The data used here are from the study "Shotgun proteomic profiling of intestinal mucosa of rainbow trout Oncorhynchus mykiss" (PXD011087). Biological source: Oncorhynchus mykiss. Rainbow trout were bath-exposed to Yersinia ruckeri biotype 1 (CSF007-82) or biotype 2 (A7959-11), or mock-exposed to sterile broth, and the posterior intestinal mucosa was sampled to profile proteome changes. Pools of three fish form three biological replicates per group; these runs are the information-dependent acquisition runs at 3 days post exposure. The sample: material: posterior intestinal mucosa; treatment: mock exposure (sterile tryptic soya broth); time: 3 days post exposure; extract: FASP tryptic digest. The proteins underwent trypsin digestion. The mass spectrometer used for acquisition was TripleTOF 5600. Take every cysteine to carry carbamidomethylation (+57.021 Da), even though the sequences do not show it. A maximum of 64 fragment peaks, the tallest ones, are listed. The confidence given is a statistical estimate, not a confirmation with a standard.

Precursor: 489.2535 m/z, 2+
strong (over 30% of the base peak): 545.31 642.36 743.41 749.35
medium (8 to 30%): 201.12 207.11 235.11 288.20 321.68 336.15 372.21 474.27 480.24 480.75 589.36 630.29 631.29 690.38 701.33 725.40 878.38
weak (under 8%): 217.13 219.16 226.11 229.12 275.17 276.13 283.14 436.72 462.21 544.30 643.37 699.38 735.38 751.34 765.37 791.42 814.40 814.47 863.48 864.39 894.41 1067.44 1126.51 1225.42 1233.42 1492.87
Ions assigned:
m/z 288.20: y2 +IR
m/z 474.27: y4 +GE
m/z 545.31: y5 +A
m/z 642.36: y6 +P
m/z 321.68: y6++
m/z 743.41: y7 +T
m/z 235.11: b2 +YA
m/z 336.15: b3 +T
m/z 229.12: y4-NH3++
m/z 725.40: y7-H2O
m/z 207.11: a2
m/z 480.24: p-H2O++
m/z 480.75: p-NH3++
Possible identities:
1. YATPAGEIR (secure)
Mods: none | Calculated mass: 976.4978 Da | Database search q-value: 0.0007 | Order not shown by the fragments: Y1-A2, G6-E7, I8-R9